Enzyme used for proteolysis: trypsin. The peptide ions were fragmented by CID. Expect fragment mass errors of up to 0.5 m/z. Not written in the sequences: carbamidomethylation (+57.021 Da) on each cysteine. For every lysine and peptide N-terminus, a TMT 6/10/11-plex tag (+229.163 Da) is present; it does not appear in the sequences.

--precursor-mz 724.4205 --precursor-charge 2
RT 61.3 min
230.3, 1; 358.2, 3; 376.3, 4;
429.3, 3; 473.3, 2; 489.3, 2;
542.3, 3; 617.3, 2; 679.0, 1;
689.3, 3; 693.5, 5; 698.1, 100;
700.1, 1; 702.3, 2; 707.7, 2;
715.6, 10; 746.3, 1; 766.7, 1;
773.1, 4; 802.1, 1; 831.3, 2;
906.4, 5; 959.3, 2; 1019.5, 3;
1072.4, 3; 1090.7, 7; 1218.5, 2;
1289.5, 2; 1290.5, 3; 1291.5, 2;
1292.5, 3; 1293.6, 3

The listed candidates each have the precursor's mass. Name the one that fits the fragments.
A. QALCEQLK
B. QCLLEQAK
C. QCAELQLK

Which one? A, QALCEQLK.

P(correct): 99%
Peak labels: [(715.6, "p-18(2+)"), (1090.7, "y7"), (906.4, "y5"), (376.3, "y1"), (542.3, "b3"), (1019.5, "y6"), (1072.4, "b7"), (429.3, "b2"), (959.3, "b6"), (831.3, "b5"), (617.3, "y3"), (702.3, "b4"), (489.3, "y2")]